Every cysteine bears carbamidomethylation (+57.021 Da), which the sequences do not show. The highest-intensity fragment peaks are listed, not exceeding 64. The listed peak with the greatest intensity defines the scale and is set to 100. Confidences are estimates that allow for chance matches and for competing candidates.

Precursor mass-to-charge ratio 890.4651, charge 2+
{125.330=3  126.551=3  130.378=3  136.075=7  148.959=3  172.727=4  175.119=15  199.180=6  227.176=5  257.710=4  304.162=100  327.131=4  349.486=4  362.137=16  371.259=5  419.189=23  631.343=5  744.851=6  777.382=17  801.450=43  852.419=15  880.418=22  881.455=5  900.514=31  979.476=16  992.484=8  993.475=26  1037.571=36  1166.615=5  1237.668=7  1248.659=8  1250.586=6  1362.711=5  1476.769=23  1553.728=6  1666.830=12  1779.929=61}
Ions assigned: y1 175.119, y2 304.162, y3 419.189, y5 631.343, y7 801.450, y8 900.514, y9 1037.571, y10 1166.615, y11 1237.668, y14++ 777.382, y15 1666.830, b2 227.176, b8 880.418, b9 979.476, b12 1248.659, b14 1476.769, a2 199.180, a8 852.419, precursor-H2O++ 881.455, precursor 1779.929
What it could be: {"ILSNDAEHVGLVIN[Deamidated]ER": 0.99}
PTMs: deamidation on N14; Formula: C76H126N22O27; Calculated mass: 1778.9163 Da; Cleavages seen: 12 of 15; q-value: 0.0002; Observed mass: 1778.916 Da

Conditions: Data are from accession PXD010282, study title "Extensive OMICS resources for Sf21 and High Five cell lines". The study's record names Spodoptera frugiperda and Trichoplusia ni. Experimental condition: strain: High Five; material: cells; extract: tryptic peptides, high pH reversed-phase prefractionated; method: MaxQuant Andromeda peak list, HCD FTMS. Proteins were proteolysed with trypsin. Fragments with a clear isotope pattern were recalculated as singly charged ions.